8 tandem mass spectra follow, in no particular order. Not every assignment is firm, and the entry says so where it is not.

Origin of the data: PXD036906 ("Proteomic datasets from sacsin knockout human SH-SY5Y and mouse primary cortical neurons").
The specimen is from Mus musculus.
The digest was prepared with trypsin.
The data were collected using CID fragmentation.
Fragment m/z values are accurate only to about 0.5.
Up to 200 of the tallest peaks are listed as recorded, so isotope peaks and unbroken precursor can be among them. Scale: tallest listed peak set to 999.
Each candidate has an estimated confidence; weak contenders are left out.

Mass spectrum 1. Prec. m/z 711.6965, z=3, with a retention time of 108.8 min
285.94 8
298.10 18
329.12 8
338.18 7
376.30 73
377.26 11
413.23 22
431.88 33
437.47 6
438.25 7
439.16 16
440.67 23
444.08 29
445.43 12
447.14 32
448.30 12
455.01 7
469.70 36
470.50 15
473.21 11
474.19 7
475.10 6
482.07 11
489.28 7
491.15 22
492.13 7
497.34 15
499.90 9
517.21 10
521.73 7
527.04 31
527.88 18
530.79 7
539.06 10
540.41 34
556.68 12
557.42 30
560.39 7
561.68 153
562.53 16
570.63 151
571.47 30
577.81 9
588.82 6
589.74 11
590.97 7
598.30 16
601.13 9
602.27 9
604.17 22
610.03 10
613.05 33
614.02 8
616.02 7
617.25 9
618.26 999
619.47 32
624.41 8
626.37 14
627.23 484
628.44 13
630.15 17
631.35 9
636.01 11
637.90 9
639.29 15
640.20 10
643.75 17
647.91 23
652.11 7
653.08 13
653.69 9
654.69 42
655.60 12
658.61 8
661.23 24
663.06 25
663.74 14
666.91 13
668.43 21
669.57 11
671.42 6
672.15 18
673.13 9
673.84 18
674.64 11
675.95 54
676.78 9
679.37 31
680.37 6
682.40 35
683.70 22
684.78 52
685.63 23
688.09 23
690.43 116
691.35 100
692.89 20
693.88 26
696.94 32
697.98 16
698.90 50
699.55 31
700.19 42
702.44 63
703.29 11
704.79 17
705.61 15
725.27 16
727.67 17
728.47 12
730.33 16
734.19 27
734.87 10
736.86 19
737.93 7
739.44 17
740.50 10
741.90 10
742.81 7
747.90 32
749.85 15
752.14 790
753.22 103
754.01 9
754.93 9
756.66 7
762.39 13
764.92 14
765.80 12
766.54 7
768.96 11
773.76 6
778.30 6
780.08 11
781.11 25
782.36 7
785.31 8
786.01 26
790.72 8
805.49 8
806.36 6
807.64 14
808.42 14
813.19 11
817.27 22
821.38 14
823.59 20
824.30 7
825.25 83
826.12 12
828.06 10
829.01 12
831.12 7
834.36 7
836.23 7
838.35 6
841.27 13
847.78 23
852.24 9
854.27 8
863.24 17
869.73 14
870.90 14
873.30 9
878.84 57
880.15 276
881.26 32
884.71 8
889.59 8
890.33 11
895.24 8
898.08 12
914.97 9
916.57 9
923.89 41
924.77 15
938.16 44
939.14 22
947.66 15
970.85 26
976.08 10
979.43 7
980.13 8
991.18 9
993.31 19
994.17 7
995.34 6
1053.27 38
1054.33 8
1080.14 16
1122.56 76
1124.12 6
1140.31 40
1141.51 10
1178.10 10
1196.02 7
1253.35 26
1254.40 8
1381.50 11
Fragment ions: y(6) at 752.14 | y(7) at 880.15 | y(11)++ at 654.69 | b(5) at 825.25 | b(7) at 1053.27 | b(8) at 1140.31 | b(8)++ at 570.63 | b(9) at 1253.35 | b(9)++ at 627.23 | b(13)++ at 847.78 | y(6)-H2O at 734.19 | b(2)-H2O at 444.08 | b(8)-H2O++ at 561.68 | b(9)-H2O++ at 618.26 | y(6) iso1 at 753.22 | b(5) iso1 at 826.12 | y(7) iso1 at 881.26 | b(7) iso1 at 1054.33 | b(9) iso1 at 1254.40
Candidates:
1) (+229.16)-MTSYIIDSLQPDTTYR - 0.99

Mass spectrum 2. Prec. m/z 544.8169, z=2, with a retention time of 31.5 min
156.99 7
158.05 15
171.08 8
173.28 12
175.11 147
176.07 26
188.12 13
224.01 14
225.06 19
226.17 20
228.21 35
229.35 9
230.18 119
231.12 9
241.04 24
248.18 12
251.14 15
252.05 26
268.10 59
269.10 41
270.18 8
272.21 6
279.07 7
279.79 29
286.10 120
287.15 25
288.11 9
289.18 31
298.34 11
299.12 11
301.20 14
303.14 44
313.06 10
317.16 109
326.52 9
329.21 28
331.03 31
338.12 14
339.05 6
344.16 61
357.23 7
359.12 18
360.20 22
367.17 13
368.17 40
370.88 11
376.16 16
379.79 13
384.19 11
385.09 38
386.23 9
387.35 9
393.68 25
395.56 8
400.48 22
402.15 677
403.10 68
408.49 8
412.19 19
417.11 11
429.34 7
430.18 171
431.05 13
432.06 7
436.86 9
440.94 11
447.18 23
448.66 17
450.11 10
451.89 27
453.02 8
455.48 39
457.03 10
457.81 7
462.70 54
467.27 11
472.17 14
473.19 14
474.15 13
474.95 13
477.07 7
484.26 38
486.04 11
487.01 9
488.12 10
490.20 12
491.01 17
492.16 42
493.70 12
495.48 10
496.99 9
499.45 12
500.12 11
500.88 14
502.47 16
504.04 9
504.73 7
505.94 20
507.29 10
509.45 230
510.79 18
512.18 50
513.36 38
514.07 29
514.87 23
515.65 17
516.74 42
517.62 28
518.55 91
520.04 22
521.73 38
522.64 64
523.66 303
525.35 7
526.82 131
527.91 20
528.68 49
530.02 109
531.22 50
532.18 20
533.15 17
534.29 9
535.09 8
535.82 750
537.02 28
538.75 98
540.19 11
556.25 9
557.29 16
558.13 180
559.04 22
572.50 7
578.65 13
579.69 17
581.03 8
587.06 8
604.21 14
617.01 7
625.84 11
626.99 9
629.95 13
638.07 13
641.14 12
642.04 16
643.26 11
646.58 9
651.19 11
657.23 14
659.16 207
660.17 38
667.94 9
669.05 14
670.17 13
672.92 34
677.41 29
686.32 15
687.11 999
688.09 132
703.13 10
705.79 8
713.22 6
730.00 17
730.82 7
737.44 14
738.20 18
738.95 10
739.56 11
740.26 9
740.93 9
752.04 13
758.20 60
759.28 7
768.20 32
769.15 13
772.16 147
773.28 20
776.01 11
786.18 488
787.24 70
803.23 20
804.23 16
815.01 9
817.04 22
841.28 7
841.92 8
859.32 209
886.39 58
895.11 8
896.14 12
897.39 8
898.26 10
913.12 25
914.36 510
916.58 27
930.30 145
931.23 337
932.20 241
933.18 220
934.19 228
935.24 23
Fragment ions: y(1) at 175.11 | y(2) at 303.14 | y(5) at 659.16 | y(6) at 772.16 | b(1) at 317.16 | b(2) at 430.18 | b(3) at 558.13 | b(4) at 687.11 | b(5) at 786.18 | b(6) at 914.36 | y(2)-NH3 at 286.10 | y(3)-NH3 at 385.09 | y(4)-NH3 at 514.07 | b(5)-H2O at 768.20 | a(1) at 289.18 | a(3) at 530.02 | y(3) or a(2) at 402.15 | precursor-H2O++ at 535.82 | y(3)-NH3 iso1 at 386.23 | b(2) iso1 at 431.05 | b(3) iso1 at 559.04 | y(5) iso1 at 660.17 | b(4) iso1 at 688.09 | b(5)-H2O iso1 at 769.15 | y(6) iso1 at 773.28 | b(5) iso1 at 787.24
Candidates:
1) (+229.16)-SIQEVQR - 0.98

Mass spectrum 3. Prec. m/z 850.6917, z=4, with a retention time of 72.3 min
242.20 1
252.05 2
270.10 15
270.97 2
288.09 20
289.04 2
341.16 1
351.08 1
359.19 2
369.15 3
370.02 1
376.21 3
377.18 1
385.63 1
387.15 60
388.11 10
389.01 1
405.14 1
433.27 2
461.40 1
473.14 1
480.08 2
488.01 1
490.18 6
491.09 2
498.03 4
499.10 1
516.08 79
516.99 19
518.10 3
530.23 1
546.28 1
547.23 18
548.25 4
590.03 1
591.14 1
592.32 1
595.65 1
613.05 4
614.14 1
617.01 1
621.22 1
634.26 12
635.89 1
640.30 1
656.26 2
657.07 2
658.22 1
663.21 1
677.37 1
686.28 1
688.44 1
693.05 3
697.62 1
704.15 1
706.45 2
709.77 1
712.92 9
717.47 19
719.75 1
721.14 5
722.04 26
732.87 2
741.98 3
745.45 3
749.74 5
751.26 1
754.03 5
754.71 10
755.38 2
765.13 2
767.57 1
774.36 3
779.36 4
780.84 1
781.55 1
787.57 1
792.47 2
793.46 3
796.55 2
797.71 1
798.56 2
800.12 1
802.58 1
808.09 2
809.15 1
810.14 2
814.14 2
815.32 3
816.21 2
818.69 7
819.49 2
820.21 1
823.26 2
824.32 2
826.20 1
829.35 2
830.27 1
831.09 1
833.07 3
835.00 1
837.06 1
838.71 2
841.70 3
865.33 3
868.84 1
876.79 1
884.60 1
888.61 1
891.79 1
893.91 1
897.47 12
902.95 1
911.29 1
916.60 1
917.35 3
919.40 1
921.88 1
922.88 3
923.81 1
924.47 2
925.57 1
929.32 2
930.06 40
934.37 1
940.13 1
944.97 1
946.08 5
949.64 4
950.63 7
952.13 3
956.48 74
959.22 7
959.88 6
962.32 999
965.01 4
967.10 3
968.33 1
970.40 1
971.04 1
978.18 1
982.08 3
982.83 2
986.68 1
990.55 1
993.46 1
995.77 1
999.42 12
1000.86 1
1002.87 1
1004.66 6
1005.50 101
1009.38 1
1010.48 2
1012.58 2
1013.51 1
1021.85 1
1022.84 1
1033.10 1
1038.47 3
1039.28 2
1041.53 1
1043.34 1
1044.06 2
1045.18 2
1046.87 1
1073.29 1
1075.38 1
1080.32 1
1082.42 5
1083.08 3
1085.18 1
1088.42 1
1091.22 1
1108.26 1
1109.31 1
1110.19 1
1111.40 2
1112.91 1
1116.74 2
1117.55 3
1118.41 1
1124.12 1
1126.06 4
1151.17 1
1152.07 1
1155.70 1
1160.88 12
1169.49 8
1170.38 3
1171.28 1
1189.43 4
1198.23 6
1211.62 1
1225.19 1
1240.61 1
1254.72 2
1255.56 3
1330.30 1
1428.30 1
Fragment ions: y(26)+++ at 930.06 | y(27)+++ at 962.32 | y(28)+++ at 1005.50 | b(4) at 387.15 | b(5) at 516.08 | b(4) iso1 at 388.11 | b(5) iso1 at 516.99
Candidates:
1) (+42.01)-SSAVEPPPPPPPESAPSK(+229.16)PSAAGAGGSSSGNK(+229.16) - 0.60

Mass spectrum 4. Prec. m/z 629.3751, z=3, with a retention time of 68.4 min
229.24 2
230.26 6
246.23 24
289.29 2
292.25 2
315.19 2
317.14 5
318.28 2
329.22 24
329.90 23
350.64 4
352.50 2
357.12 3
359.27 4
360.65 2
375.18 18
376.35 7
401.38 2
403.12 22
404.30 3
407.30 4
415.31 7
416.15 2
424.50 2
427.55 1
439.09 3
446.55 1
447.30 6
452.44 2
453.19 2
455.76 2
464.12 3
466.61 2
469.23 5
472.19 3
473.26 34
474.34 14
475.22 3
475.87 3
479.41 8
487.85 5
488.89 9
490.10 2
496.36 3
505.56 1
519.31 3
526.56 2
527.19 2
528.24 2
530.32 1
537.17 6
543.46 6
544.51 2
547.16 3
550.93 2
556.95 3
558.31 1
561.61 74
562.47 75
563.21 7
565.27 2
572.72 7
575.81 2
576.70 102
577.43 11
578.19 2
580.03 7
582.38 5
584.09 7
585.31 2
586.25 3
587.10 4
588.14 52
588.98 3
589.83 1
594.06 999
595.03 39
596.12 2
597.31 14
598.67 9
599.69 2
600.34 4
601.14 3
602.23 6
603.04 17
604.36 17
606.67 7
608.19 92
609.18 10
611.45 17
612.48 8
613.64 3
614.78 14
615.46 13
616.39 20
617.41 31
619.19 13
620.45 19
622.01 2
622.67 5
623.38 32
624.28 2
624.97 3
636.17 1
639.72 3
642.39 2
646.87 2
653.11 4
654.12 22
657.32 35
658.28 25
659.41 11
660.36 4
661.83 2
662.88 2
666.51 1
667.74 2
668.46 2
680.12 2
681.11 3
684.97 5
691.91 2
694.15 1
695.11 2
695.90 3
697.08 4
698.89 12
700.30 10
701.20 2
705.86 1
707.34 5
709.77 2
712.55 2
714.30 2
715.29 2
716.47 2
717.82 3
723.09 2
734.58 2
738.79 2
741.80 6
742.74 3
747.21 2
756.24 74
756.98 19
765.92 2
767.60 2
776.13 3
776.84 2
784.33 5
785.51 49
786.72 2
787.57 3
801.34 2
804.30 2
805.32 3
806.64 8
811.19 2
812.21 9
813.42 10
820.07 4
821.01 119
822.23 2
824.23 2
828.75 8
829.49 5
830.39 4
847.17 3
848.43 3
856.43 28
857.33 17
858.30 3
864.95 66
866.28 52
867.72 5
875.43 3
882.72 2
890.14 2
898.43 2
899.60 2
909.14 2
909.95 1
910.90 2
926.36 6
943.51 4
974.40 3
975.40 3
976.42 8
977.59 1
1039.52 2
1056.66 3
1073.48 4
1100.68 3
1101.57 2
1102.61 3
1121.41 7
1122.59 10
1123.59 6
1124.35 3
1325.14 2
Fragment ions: y(2) at 246.23 | y(8)++ at 594.06 | y(12)++ at 785.51 | b(11)++ at 821.01 | b(12)++ at 856.43 | y(4)-NH3 at 473.26 | precursor-H2O+++ at 623.38 | y(4)-NH3 iso1 at 474.34
Candidates:
1) (+229.16)-SPNTAILIK(+229.16)DEAR - 0.98

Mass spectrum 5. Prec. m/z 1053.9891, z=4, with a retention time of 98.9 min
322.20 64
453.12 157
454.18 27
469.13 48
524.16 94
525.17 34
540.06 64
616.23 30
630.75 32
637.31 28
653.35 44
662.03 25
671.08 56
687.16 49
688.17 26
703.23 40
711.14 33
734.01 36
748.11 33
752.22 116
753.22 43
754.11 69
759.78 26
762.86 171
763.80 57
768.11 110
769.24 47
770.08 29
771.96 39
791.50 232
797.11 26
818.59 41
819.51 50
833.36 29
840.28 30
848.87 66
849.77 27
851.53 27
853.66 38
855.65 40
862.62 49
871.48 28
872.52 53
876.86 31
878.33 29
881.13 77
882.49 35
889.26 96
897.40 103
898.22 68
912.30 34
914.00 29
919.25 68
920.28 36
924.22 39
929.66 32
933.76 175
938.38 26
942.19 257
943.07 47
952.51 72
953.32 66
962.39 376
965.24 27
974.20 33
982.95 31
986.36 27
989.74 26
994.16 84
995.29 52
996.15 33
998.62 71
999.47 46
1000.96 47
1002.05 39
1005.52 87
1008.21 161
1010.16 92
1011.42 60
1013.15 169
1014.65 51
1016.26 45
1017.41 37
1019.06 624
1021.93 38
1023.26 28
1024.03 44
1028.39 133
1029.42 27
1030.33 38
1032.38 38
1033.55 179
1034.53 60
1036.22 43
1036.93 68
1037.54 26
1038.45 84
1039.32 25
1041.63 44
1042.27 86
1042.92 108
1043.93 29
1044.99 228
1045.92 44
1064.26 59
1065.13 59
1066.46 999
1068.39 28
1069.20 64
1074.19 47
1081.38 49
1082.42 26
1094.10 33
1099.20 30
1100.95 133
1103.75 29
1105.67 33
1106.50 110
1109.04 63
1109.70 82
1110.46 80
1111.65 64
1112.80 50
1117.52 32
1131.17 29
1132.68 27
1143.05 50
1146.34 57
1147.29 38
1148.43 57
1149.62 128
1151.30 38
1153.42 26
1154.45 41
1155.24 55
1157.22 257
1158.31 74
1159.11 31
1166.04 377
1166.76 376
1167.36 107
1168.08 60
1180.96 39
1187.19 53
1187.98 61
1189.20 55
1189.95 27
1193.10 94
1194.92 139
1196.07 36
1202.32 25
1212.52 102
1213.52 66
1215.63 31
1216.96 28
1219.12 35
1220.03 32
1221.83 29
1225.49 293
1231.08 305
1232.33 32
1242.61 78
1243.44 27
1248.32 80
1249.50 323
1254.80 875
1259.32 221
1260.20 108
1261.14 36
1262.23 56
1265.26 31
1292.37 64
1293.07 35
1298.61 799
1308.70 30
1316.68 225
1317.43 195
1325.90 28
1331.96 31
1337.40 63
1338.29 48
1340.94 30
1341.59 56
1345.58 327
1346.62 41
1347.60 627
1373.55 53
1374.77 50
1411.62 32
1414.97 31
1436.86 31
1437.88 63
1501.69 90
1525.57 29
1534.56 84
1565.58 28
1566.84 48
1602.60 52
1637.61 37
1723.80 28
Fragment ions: y(2) at 322.20 | y(3) at 469.13 | y(5) at 653.35 | y(7) at 897.40 | y(10) at 1212.52 | y(13)++ at 762.86 | y(14)++ at 791.50 | y(17)++ at 942.19 | y(19)++ at 1042.27 | y(28)++ at 1534.56 | b(8) at 1033.55 | b(18)++ at 1066.46 | b(19)++ at 1109.70 | b(20)++ at 1166.04 | b(21)++ at 1194.92 | b(22)++ at 1259.32 | b(23)++ at 1316.68 | b(24)++ at 1345.58 | b(20)-H2O++ at 1157.22 | a(8) at 1005.52 | y(7) iso1 at 898.22 | b(8) iso1 at 1034.53 | y(10) iso1 at 1213.52
Candidates:
1) (+229.16)-MAAISESNINLC(+57.02)GSHC(+57.02)GVSIGEDGPSQMALEDLAM(+15.99)FR - 0.70
2) (+229.16)-MAAISESNINLC(+57.02)GSHC(+57.02)GVSIGEDGPSQM(+15.99)ALEDLAMFR - 0.25

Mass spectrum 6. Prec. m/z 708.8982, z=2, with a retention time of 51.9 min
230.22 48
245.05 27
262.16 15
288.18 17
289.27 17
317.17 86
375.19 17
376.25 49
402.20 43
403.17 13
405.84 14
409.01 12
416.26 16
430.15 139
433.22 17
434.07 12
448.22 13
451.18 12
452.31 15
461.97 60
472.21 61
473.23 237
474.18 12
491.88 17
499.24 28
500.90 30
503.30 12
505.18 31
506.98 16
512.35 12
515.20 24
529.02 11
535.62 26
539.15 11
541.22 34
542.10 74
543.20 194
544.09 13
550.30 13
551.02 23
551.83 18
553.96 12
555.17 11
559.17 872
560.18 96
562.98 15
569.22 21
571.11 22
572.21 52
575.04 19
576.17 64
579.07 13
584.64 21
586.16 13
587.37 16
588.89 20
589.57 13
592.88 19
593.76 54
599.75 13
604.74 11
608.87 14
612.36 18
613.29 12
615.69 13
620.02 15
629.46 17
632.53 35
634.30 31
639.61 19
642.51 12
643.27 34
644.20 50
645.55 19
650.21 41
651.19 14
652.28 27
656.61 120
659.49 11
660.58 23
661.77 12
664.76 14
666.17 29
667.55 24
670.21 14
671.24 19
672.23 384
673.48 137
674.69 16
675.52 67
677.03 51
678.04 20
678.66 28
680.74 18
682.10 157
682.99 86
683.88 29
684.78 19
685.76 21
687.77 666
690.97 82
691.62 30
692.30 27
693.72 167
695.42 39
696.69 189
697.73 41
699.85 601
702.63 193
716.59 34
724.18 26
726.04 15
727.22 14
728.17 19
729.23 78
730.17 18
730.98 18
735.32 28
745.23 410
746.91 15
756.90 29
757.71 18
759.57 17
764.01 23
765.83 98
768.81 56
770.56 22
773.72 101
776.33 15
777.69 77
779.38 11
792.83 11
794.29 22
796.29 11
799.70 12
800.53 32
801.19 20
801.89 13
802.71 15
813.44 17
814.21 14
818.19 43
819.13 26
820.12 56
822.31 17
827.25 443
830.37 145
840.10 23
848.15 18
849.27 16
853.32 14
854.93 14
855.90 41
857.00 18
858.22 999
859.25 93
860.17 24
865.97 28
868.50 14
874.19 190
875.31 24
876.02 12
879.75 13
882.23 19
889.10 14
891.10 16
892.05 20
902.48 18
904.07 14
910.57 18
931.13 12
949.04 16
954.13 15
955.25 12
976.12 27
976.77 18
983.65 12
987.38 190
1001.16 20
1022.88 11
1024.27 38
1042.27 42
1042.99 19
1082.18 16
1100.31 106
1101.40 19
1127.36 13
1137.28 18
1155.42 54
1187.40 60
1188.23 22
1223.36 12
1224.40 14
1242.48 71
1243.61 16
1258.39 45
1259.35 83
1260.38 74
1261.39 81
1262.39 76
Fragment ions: y(5) at 559.17 | y(7) at 745.23 | y(8) at 874.19 | y(9) at 987.38 | y(10) at 1100.31 | b(1) at 317.17 | b(2) at 430.15 | b(3) at 543.20 | b(4) at 672.23 | b(5) at 729.23 | b(6) at 858.22 | b(9) at 1155.42 | b(10) at 1242.48 | y(2)-NH3 at 245.05 | y(5)-H2O at 541.22 | a(2) at 402.20 | a(3) at 515.20 | a(4) at 644.20 | a(6) at 830.37 | precursor-H2O++ at 699.85 | b(3) iso1 at 544.09 | y(5) iso1 at 560.18 | b(5) iso1 at 730.17 | b(6) iso1 at 859.25 | y(8) iso1 at 875.31 | y(10) iso1 at 1101.40 | b(10) iso1 at 1243.61
Candidates:
1) (+229.16)-SLLEGEPSISR - 0.99

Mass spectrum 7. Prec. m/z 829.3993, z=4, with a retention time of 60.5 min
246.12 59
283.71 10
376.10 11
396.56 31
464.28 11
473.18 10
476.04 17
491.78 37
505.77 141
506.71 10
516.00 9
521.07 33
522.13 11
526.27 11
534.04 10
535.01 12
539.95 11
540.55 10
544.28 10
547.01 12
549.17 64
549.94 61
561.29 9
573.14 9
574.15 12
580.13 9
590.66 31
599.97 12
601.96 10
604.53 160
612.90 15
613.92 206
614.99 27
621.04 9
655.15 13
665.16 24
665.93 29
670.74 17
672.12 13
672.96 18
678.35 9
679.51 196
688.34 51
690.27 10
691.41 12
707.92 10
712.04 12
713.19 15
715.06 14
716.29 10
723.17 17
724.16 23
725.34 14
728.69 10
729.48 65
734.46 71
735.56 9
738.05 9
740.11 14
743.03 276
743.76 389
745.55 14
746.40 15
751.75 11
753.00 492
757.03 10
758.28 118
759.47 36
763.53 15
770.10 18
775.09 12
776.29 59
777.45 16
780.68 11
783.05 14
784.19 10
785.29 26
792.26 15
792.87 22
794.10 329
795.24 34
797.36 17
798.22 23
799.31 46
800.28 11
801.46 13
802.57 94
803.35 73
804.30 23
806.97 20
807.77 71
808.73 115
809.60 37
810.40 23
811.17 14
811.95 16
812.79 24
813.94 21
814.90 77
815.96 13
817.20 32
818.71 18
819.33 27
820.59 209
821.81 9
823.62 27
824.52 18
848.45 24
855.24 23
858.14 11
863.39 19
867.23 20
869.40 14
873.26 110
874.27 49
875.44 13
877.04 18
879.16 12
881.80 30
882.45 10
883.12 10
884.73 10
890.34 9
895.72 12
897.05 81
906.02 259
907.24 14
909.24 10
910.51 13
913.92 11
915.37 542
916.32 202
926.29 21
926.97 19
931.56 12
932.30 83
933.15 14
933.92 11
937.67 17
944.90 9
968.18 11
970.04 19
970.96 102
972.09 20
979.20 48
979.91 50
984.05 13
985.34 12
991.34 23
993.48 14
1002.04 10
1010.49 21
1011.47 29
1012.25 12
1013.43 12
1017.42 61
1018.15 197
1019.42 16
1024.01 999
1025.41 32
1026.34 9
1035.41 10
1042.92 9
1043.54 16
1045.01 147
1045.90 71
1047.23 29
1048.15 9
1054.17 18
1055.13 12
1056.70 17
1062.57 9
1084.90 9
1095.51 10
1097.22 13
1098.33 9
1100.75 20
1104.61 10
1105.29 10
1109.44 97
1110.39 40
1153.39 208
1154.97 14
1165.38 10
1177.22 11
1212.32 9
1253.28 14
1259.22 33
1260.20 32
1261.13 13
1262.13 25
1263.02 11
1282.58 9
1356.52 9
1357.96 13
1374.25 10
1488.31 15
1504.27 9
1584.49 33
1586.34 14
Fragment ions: y(2) at 246.12 | y(14)++ at 753.00 | y(16)++ at 867.23 | y(17)++ at 915.37 | y(19)++ at 1045.01 | y(20)++ at 1109.44 | y(21)++ at 1153.39 | b(3) at 604.53 | b(5) at 802.57 | b(7)++ at 505.77 | b(9)++ at 613.92 | b(10)++ at 679.51 | b(11)++ at 743.76 | b(14)++ at 906.02 | b(26)+++ at 1024.01 | b(14)-H2O++ at 897.05 | b(26)-H2O+++ at 1018.15
Candidates:
1) (+229.16)-FQVPTAHSEMQPLDPAAASISDRDC(+57.02)DAR - 0.99

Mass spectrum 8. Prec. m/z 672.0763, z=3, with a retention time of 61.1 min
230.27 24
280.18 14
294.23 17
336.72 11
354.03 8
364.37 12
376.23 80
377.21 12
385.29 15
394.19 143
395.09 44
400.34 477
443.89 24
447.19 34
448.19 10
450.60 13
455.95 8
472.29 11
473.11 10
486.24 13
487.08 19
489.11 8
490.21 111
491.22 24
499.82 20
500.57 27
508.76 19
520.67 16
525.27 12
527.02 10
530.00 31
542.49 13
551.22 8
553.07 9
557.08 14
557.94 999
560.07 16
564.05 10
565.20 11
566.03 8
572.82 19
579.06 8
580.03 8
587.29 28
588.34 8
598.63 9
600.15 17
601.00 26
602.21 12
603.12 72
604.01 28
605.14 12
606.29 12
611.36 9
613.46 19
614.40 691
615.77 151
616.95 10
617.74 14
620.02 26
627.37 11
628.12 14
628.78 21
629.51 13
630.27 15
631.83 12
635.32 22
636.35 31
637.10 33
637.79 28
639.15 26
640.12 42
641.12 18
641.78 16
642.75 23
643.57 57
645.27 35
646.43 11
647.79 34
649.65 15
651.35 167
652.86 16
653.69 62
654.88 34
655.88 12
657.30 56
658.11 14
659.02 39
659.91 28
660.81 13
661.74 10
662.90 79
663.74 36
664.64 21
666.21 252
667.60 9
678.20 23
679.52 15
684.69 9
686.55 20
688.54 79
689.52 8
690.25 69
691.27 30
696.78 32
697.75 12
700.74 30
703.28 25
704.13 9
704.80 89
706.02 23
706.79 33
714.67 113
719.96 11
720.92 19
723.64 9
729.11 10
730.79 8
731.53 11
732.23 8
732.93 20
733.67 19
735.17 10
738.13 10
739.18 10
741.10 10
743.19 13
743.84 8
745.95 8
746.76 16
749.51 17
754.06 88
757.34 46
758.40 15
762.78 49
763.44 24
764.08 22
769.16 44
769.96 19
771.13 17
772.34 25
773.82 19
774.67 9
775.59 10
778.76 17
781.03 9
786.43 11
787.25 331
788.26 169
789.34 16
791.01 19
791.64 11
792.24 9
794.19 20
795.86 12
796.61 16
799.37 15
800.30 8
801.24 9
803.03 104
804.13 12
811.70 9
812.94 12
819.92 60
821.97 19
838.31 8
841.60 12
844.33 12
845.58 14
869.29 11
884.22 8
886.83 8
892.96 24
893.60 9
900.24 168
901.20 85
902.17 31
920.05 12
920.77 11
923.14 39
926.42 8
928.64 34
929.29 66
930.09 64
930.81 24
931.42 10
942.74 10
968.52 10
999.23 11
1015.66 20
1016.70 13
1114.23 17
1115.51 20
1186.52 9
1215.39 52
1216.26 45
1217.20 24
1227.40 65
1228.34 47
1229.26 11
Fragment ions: y(1) at 376.23 | y(2) at 490.21 | y(3) at 603.12 | y(4) at 690.25 | y(5) at 787.25 | y(5)++ at 394.19 | y(6) at 900.24 | y(9) at 1215.39 | y(11)++ at 714.67 | b(1) at 587.29 | b(3)++ at 400.34 | b(6)++ at 557.94 | b(7) at 1227.40 | b(7)++ at 614.40 | b(10)++ at 762.78 | b(11)++ at 819.92 | y(1) iso1 at 377.21 | y(2) iso1 at 491.22 | b(1) iso1 at 588.34 | y(3) iso1 at 604.01 | y(4) iso1 at 691.27 | y(5) iso1 at 788.26 | y(6) iso1 at 901.20 | y(9) iso1 at 1216.26 | b(7) iso1 at 1228.34
Candidates:
1) (+229.16)-K(+229.16)PDSLDLPSLNK(+229.16) - 0.99